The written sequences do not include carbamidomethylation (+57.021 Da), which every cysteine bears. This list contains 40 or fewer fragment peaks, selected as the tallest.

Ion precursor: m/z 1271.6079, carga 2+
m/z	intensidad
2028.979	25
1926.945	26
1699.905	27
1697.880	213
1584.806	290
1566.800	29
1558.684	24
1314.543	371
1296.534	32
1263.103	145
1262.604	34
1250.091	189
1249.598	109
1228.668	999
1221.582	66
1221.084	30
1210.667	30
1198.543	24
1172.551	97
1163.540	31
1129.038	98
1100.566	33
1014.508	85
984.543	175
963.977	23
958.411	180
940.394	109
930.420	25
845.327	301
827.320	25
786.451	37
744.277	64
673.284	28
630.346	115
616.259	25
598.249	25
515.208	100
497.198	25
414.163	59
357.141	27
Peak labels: y6 (630.346); y7 (786.451); y9 (984.543); y11 (1228.668); y15 (1584.806); y16 (1697.880); y19 (1926.945); y19 2+ (963.977); y20 2+ (1014.508); y23 2+ (1129.038); y24 2+ (1172.551); y25 2+ (1221.084); b6 (515.208); b7 (616.259); b8 (673.284); b10 (845.327); b11 (958.411); b15 (1314.543); b17 (1558.684); b25 2+ (1198.543); y11-H2O (1210.667); y15-H2O (1566.800); y24-H2O 2+ (1163.540); b6-H2O (497.198); b7-H2O (598.249); b10-H2O (827.320); b11-H2O (940.394); b15-H2O (1296.534); a11 (930.420); prec-H2O 2+ (1262.604); prec-NH3 2+ (1263.103); int. PSGD (357.141); int. PSGGD (414.163); y25 2+ isotope (1221.582)
Candidates:
1. TPSGGDTGGDLPSGDPFPTRPSVEAK	99%
Modified residues: none
Calculated mass: 2541.1983 Da
Precursor error: +1.1 ppm
Intensity explained: 90%
Backbone bonds with an ion: 13 of 25
Protein match: Conserved domain protein (MXAN_0751, Q1DEA6)

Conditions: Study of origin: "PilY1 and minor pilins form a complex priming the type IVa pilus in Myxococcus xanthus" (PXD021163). Taxonomy: Myxococcus xanthus DK 1622. Sample details: strain: DK1622 derivative. Cleaved with trypsin. Instrument: Q Exactive.